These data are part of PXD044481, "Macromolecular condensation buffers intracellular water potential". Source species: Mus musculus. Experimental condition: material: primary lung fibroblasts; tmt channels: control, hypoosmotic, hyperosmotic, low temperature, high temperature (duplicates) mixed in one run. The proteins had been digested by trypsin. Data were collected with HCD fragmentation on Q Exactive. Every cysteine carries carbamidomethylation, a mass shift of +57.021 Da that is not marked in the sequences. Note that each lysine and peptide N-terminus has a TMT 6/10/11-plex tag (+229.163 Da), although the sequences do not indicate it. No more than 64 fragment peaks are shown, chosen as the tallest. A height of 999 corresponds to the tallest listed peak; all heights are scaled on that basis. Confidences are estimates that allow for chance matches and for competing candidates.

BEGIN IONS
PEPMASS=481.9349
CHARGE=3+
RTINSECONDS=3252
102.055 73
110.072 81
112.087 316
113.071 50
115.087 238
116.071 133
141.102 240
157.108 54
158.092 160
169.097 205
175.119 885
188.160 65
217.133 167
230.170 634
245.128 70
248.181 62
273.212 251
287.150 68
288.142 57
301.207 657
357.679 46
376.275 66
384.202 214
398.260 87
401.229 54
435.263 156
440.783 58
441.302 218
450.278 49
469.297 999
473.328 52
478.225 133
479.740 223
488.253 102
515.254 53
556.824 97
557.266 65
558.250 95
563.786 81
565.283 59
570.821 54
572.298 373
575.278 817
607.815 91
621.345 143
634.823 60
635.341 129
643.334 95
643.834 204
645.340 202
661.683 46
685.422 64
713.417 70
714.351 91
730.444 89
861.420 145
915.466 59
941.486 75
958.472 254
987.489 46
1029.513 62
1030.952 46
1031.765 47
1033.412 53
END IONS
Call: APAPFRPSSER [near certain, 99%]
Mods: only the fixed ones; Precursor mass error: -0.3 ppm; Bonds covered: 8 of 10; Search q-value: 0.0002; From protein: 182 kDa tankyrase-1-binding protein (Tnks1bp1, P58871); Location: 145-155; Precursor neutral mass: 1442.783 Da; Order not fixed by the main ion series: P4-F5
Matched peaks: 102.06 (imm E), 112.09 (imm R-NH3), 141.10 (int(PA-CO)), 157.11 (y_1-H2O), 158.09 (y_1-NH3), 169.10 (int(PA)), 175.12 (y_1), 217.13 (int(PF-CO)), 230.17 (tag ion), 245.13 (int(PF)), 273.21 (a_1), 288.14 (y_5²⁺), 301.21 (b_1), 357.68 (y_6-NH3²⁺), 398.26 (b_2), 401.23 (int(PFR)), 435.26 (b_6²⁺), 441.30 (a_3), 469.30 (b_3), 478.23 (y_4), 479.74 (y_8-NH3²⁺), 488.25 (y_8²⁺), 515.25 (y_9-NH3²⁺), 557.27 (y_5-H2O), 558.25 (y_5-NH3), 563.79 (y_10-NH3²⁺), 570.82 (b_9²⁺), 572.30 (y_10²⁺), 575.28 (y_5), 635.34 (b_10²⁺), 685.42 (a_5), 713.42 (b_5), 714.35 (y_6-NH3), 861.42 (y_7-NH3), 958.47 (y_8-NH3), 1029.51 (y_9-NH3)